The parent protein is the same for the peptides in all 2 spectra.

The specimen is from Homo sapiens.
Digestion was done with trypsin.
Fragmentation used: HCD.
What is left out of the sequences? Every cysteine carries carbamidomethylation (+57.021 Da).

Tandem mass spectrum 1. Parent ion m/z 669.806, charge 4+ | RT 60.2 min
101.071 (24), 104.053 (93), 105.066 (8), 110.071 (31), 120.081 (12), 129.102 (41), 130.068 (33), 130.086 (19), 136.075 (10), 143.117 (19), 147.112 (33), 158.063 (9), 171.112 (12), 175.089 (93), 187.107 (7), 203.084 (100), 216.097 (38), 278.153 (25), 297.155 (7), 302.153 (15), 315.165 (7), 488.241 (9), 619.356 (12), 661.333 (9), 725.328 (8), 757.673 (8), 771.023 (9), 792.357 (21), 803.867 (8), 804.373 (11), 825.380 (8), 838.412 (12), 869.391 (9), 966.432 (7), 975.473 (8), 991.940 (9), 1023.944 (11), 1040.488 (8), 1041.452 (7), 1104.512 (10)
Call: MAVSQIDGHMSGQMVEHLM(ox)NSVMK
Posterior probability: 0.98
Annotated peaks: 101.071 is imm. Q; 104.053 is imm. M; 110.071 is imm. H; 129.102 is y1-H2O; 130.086 is y1-NH3; 143.117 is internal-AV-CO; 147.112 is y1; 171.112 is internal-AV; 175.089 is a2; 187.107 is internal-VS; 203.084 is b2; 216.097 is internal-SQ; 278.153 is y2; 297.155 is internal-VSQ-H2O; 302.153 is b3; 315.165 is internal-VSQ; 488.241 is y8 2+; 661.333 is y6-CH4SO; 725.328 is y6; 792.357 is y21 3+; 803.867 is y14 2+; 804.373 is y14 2+ iso1; 825.380 is y22 3+; 838.412 is y7; 869.391 is y15 2+; 966.432 is y17 2+; 975.473 is y8; 991.940 is y18-CH4SO 2+; 1023.944 is y18 2+; 1041.452 is b19-NH3 2+; 1104.512 is y9

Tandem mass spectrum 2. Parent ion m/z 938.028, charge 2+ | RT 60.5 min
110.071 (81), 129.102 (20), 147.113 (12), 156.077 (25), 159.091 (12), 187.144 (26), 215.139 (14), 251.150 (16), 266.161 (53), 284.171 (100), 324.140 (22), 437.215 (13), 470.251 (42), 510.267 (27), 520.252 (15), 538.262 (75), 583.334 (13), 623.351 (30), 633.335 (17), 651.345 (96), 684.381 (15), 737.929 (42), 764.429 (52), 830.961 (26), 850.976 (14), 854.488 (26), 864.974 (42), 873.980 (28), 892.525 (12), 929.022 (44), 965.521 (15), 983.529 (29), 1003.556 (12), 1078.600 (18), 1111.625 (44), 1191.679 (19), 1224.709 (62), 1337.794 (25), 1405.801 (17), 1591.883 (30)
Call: TLGEHIIKEGLTLWHK
Posterior probability: 0.99
Annotated peaks: 110.071 is imm. H; 129.102 is y1-H2O; 147.113 is y1; 159.091 is imm. W; 187.144 is a2; 215.139 is b2; 251.150 is internal-HI; 266.161 is y2-H2O; 284.171 is y2; 437.215 is internal-LGEH; 470.251 is y3; 510.267 is a5; 520.252 is b5-H2O; 538.262 is b5; 583.334 is y4; 623.351 is a6; 633.335 is b6-H2O; 651.345 is b6; 684.381 is y5; 737.929 is y12 2+; 764.429 is b7; 830.961 is y14 2+; 854.488 is y7; 864.974 is b15 2+; 892.525 is b8; 929.022 is prec-H2O 2+; 965.521 is y8-H2O; 983.529 is y8; 1003.556 is b9-H2O; 1111.625 is y9; 1191.679 is b11; 1224.709 is y10; 1337.794 is y11; 1405.801 is b13; 1591.883 is b14

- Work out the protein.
  A-kinase anchor protein 3 (AKAP3, O75969).

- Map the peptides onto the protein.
  TLGEHIIKEGLTLWHK (448-463), MAVSQIDGHMSGQMVEHLMNSVMK (656-679).

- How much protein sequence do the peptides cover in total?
  Residue count: 40 covered of 853 total (5%).